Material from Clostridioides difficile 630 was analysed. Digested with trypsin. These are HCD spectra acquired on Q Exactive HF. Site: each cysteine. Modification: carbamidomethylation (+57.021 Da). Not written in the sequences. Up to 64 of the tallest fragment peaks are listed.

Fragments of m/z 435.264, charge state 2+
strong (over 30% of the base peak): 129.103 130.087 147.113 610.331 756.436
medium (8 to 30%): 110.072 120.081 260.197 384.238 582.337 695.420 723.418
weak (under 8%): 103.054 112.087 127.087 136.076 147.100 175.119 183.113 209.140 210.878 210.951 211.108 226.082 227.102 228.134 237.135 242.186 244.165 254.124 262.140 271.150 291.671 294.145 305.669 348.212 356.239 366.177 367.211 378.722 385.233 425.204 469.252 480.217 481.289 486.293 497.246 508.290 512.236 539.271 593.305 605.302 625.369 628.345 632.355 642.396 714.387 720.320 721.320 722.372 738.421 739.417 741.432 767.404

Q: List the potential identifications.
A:
* INRPEIK [99%]

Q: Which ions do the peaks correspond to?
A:
- b5+, 610.331
- y1+, 147.113
- y1-H2O+, 129.103
- y1-NH3+, 130.087
- y6+, 756.436
- y2+, 260.197
- a5+, 582.337
- b6+, 723.418
- a6+, 695.420
- b3+, 384.238
- y6-NH3+, 739.417
- y5+, 642.396
- int NRPE, 497.246
- y4+, 486.293
- b5++, 305.669
- y6-H2O+, 738.421
- b5-NH3+, 593.305
- y2-H2O+, 242.186
- int PE, 227.102
- b4+, 481.289
- int NR, 271.150
- b2+, 228.134
- y6++, 378.722
- b3-NH3+, 367.211
- y5-NH3+, 625.369
- b2-NH3+, 211.108
- a3+, 356.239
- immonium R-NH3, 112.087

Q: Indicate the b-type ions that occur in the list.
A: b2, b3, b4, b5 and b6.